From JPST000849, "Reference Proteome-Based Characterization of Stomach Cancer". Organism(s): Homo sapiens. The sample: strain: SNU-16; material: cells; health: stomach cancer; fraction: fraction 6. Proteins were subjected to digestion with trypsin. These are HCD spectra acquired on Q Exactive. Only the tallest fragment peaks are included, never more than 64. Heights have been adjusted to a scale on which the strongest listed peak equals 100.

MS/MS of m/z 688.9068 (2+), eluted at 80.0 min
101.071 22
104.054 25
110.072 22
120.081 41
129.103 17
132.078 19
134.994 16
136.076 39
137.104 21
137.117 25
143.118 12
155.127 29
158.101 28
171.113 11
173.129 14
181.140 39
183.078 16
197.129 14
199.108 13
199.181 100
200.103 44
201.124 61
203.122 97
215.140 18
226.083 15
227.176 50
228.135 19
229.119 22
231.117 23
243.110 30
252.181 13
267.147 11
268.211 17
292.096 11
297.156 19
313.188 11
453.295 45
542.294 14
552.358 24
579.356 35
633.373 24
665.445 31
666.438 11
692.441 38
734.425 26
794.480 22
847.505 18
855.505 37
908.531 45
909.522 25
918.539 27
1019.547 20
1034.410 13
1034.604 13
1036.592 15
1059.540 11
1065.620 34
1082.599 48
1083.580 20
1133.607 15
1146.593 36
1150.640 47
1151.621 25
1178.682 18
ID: ILNQNELVNALK(+8)
Confidence in the match: 99%
Formula: C54[13C]6H105N15[15N]2O19; Calculated monoisotopic mass: 1375.7915 Da; Mass error: +5.5 ppm; Explained intensity: 29%; Bond coverage: 9 of 11; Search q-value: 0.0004; Source protein: EGF domain-specific O-linked N-acetylglucosamine transferase (EOGT, Q5NDL2); Position in protein: 379-390; Organism: Homo sapiens
Interpreted peaks:
155.127 y1
268.211 y2
453.295 y4
552.358 y5
665.445 y6
794.480 y7
908.531 y8
1036.592 y9
1150.640 y10
227.176 b2
137.117 y1-18
1019.547 y9-17
1133.607 y10-17
199.181 a2
101.071 Imm-Q